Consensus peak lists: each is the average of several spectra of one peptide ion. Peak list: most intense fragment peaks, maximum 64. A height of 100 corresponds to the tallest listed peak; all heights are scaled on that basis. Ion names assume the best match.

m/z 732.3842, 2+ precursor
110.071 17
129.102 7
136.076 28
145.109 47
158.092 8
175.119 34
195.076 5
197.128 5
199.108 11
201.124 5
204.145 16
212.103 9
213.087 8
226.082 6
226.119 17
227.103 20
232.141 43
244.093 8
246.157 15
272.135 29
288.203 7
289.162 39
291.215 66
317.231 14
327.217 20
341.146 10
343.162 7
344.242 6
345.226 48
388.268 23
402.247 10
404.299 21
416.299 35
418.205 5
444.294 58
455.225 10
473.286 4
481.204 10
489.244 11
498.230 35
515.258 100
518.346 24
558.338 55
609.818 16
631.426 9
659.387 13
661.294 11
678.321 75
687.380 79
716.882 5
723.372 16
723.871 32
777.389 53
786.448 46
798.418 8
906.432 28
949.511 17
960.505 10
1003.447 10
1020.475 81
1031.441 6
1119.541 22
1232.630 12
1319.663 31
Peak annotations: 136.076 (immonium Y), 145.109 (whole tag), 158.092 (y1-NH3), 175.119 (y1), 199.108 (internal PE-CO), 204.145 (a1), 226.082 (internal NE-H2O), 227.103 (internal PE), 232.141 (b1), 244.093 (internal NE), 272.135 (y2-NH3), 289.162 (y2), 317.231 (a2), 327.217 (b2-H2O), 341.146 (internal PEN), 343.162 (internal VNE), 345.226 (b2), 416.299 (a3), 418.205 (y3), 444.294 (b3), 498.230 (y4-NH3), 515.258 (y4), 558.338 (b4), 659.387 (a5), 661.294 (y5-NH3), 678.321 (y5), 687.380 (b5), 723.372 (precursor-H2O(2+)), 723.871 (precursor-NH3(2+)), 777.389 (y6), 786.448 (b6), 906.432 (y7), 949.511 (b7), 1003.447 (y8-NH3), 1020.475 (y8), 1119.541 (y9), 1232.630 (y10)
Match: [iTRAQ4plex]-SLVNEVYPENR, firm
Monoisotopic mass: 1462.7538 Da; Bonds covered: 10 of 10; Order taken from the database: none

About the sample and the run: organism=Plasmodium falciparum. Precursor fragmentation: HCD.